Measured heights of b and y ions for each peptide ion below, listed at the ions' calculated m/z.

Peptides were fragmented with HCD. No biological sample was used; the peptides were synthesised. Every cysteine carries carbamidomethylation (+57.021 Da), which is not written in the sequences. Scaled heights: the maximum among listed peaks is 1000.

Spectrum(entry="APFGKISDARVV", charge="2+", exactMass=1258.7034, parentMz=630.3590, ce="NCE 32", msms=[(118.086, 3, "y1+"), (169.097, 402, "b2+"), (217.155, 21, "y2+"), (316.166, 134, "b3+"), (373.187, 160, "b4+"), (373.256, 22, "y3+"), (444.293, 1000, "y4+"), (472.780, 134, "y9++"), (501.282, 235, "b5+"), (522.285, 110, "b10++"), (546.314, 234, "y10++"), (559.320, 107, "y5+"), (571.819, 71, "b11++"), (594.840, 835, "y11++"), (614.366, 153, "b6+"), (646.352, 651, "y6+"), (701.398, 25, "b7+"), (759.436, 829, "y7+"), (816.425, 184, "b8+"), (887.531, 197, "y8+"), (944.552, 703, "y9+"), (1091.621, 496, "y10+"), (1188.674, 33, "y11+")])

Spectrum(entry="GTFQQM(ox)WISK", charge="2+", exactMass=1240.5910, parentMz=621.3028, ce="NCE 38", msms=[(147.113, 300, "y1+"), (159.076, 129, "b2+"), (234.145, 1000, "y2+"), (347.229, 285, "y3+"), (434.203, 24, "b4+"), (533.308, 309, "y4+"), (562.262, 26, "b5+"), (680.344, 198, "y5+"), (808.402, 135, "y6+"), (936.461, 58, "y7+"), (1083.529, 25, "y8+")])

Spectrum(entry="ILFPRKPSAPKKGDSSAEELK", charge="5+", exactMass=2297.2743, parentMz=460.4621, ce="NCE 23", msms=[(147.113, 478, "y1+"), (227.175, 643, "b2+"), (259.645, 61, "y4++"), (260.197, 844, "y2+"), (295.163, 192, "y5++"), (338.679, 35, "y6++"), (374.244, 40, "b3+"), (382.195, 38, "y7++"), (389.239, 331, "y3+"), (430.230, 146, "y12+++"), (512.640, 98, "b14+++"), (518.282, 958, "y4+"), (532.267, 53, "y10++"), (541.651, 140, "b15+++"), (570.661, 458, "b16+++"), (589.319, 537, "y5+"), (594.340, 568, "b17+++"), (637.355, 339, "b18+++"), (642.353, 1000, "y18+++"), (644.841, 130, "y12++"), (676.351, 71, "y6+"), (680.359, 153, "y13++"), (680.369, 153, "b19+++"), (691.376, 95, "y19+++"), (763.383, 82, "y7+")])

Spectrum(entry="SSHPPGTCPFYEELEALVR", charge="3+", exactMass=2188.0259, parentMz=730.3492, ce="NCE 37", msms=[(175.119, 578, "y1+"), (274.187, 214, "y2+"), (294.179, 39, "y5++"), (312.130, 208, "b3+"), (387.271, 229, "y3+"), (409.183, 113, "b4+"), (412.671, 78, "b8++"), (458.309, 770, "y4+"), (461.198, 115, "b9++"), (534.732, 39, "b10++"), (563.257, 102, "b6+"), (587.351, 876, "y5+"), (616.264, 46, "b11++"), (664.305, 165, "b7+"), (700.435, 745, "y6+"), (824.336, 665, "b8+"), (829.478, 866, "y7+"), (939.459, 20, "y16++"), (958.520, 1000, "y8+"), (1068.457, 297, "b10+"), (1121.584, 927, "y9+"), (1231.520, 56, "b11+"), (1268.652, 138, "y10+"), (1360.563, 29, "b12+"), (1365.705, 117, "y11+"), (1489.605, 43, "b13+")])

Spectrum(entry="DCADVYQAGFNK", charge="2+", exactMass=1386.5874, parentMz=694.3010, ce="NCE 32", msms=[(147.113, 183, "y1+"), (261.156, 306, "y2+"), (276.065, 858, "b2+"), (347.102, 311, "b3+"), (408.224, 146, "y3+"), (462.129, 538, "b4+"), (465.246, 491, "y4+"), (536.283, 584, "y5+"), (556.772, 44, "y10++"), (561.197, 197, "b5+"), (664.341, 296, "y6+"), (724.261, 32, "b6+"), (827.405, 1000, "y7+"), (926.473, 344, "y8+"), (1041.500, 515, "y9+"), (1112.537, 702, "y10+"), (1272.568, 26, "y11+")])

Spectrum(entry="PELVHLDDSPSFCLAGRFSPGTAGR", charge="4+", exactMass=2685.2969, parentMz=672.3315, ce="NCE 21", msms=[(175.119, 48, "y1+"), (227.103, 109, "b2+"), (279.653, 110, "y6++"), (288.661, 74, "b5++"), (345.203, 86, "b6++"), (402.716, 67, "b7++"), (450.563, 74, "y13+++"), (460.230, 182, "b8++"), (461.247, 65, "y5+"), (499.586, 42, "y14+++"), (503.746, 260, "b9++"), (538.783, 197, "y11++"), (552.272, 113, "b10++"), (558.299, 170, "y6+"), (560.947, 594, "y16+++"), (576.314, 115, "b5+"), (589.958, 59, "y17+++"), (595.325, 240, "y12++"), (628.300, 117, "y18+++"), (645.331, 1000, "y7+"), (669.322, 102, "b12++"), (675.341, 352, "y13++"), (704.337, 86, "y20+++"), (710.342, 126, "b19+++"), (748.875, 126, "y14++"), (792.391, 228, "y15++"), (792.400, 228, "y8+"), (804.425, 114, "b7+"), (805.880, 81, "b14++"), (820.741, 112, "y23+++"), (840.917, 278, "y16++"), (863.755, 85, "y24+++"), (884.433, 144, "y17++"), (941.947, 99, "y18++"), (999.460, 112, "y19++"), (1006.484, 104, "b9+")])

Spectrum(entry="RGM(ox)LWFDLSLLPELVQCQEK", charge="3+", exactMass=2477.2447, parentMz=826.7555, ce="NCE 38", msms=[(147.113, 110, "y1+"), (330.668, 66, "b5++"), (404.214, 67, "y3+"), (461.716, 77, "b7++"), (474.249, 162, "b4+"), (564.245, 497, "y4+"), (565.779, 219, "y9++"), (660.329, 370, "b5+"), (692.303, 343, "y5+"), (791.372, 328, "y6+"), (807.397, 174, "b6+"), (904.456, 346, "y7+"), (922.424, 620, "b7+"), (1033.498, 176, "y8+"), (1035.508, 136, "b8+"), (1059.551, 73, "y17++"), (1122.540, 330, "b9+"), (1130.551, 1000, "y9+"), (1235.624, 257, "b10+"), (1348.708, 109, "b11+")])

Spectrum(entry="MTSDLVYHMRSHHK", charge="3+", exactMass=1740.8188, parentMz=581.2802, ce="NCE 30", msms=[(147.113, 70, "y1+"), (233.095, 208, "b2+"), (284.172, 107, "y2+"), (398.206, 7, "y6++"), (421.231, 8, "y3+"), (435.154, 29, "b4+"), (466.735, 53, "y7++"), (508.263, 21, "y4+"), (548.267, 171, "y8++"), (597.801, 150, "y9++"), (654.343, 257, "y10++"), (664.364, 33, "y5+"), (711.857, 193, "y11++"), (755.373, 1000, "y12++"), (795.404, 57, "y6+"), (805.896, 680, "y13++"), (932.463, 70, "y7+"), (947.429, 9, "b8+"), (1095.526, 85, "y8+"), (1194.595, 12, "y9+")])

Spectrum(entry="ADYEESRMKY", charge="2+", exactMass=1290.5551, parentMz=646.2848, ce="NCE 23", msms=[(182.081, 84, "y1+"), (187.071, 80, "b2+"), (310.176, 88, "y2+"), (350.135, 131, "b3+"), (426.180, 13, "b7++"), (441.217, 38, "y3+"), (471.721, 49, "y7++"), (479.177, 97, "b4+"), (491.700, 10, "b8++"), (553.253, 1000, "y8++"), (555.748, 297, "b9++"), (597.318, 38, "y4+"), (608.220, 66, "b5+"), (610.766, 180, "y9++"), (684.350, 205, "y5+"), (695.252, 16, "b6+"), (813.392, 266, "y6+"), (851.353, 78, "b7+"), (942.435, 237, "y7+"), (982.393, 201, "b8+"), (1105.498, 93, "y8+"), (1110.488, 70, "b9+")])

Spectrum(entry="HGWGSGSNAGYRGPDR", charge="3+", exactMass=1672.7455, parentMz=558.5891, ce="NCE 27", msms=[(175.119, 118, "y1+"), (195.088, 312, "b2+"), (381.167, 92, "b3+"), (444.220, 13, "y4+"), (575.273, 38, "y11++"), (618.789, 57, "y12++"), (647.300, 416, "y13++"), (740.340, 834, "y14++"), (750.324, 204, "b15++"), (768.851, 1000, "y15++")])

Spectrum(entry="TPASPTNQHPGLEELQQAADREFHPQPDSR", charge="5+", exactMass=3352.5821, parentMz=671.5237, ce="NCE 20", msms=[(199.108, 393, "b2+"), (262.151, 1000, "y2+"), (270.145, 266, "b3+"), (350.175, 774, "y6++"), (357.177, 339, "b4+"), (423.543, 159, "y10+++"), (467.723, 344, "b9++"), (474.231, 285, "y4+"), (492.238, 255, "y8++"), (601.302, 51, "b12++"), (632.310, 77, "y16+++"), (669.320, 53, "b7+"), (699.342, 163, "y6+"), (727.842, 41, "y12++"), (730.344, 51, "b14++"), (763.361, 84, "y13++"), (775.040, 38, "y20+++"), (791.047, 179, "b22+++"), (797.379, 58, "b8+"), (807.391, 754, "y21+++"), (827.390, 86, "y14++"), (885.756, 219, "b24+++"), (934.438, 160, "b9+"), (1043.495, 51, "b20++"), (1259.601, 50, "b23++")])

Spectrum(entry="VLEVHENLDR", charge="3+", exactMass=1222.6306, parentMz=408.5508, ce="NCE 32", msms=[(175.119, 324, "y1+"), (213.160, 62, "b2+"), (290.146, 48, "y2+"), (342.202, 15, "b3+"), (392.191, 1000, "y6++"), (403.230, 59, "y3+"), (441.725, 208, "y7++"), (506.246, 98, "y8++"), (517.273, 303, "y4+"), (562.788, 148, "y9++"), (646.315, 630, "y5+"), (783.374, 383, "y6+"), (882.443, 124, "y7+"), (1011.485, 28, "y8+")])

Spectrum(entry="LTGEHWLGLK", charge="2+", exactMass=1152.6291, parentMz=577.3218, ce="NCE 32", msms=[(147.113, 287, "y1+"), (215.139, 212, "b2+"), (260.197, 55, "y2+"), (272.160, 10, "b3+"), (317.218, 198, "y3+"), (377.224, 139, "y6++"), (401.203, 26, "b4+"), (419.216, 17, "b7++"), (430.302, 146, "y4+"), (441.745, 30, "y7++"), (470.256, 467, "y8++"), (520.780, 1000, "y9++"), (538.262, 67, "b5+"), (616.382, 228, "y5+"), (724.341, 122, "b6+"), (753.441, 275, "y6+"), (837.425, 68, "b7+"), (882.483, 63, "y7+"), (894.447, 194, "b8+"), (939.505, 638, "y8+"), (1007.531, 97, "b9+"), (1040.552, 270, "y9+")])

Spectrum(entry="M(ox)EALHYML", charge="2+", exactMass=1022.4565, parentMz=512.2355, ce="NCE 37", msms=[(132.102, 1000, "y1+"), (263.142, 460, "y2+"), (277.085, 556, "b2+"), (299.636, 330, "b5++"), (348.122, 746, "b3+"), (461.206, 906, "b4+"), (563.265, 334, "y4+"), (598.265, 977, "b5+"), (761.329, 380, "b6+")])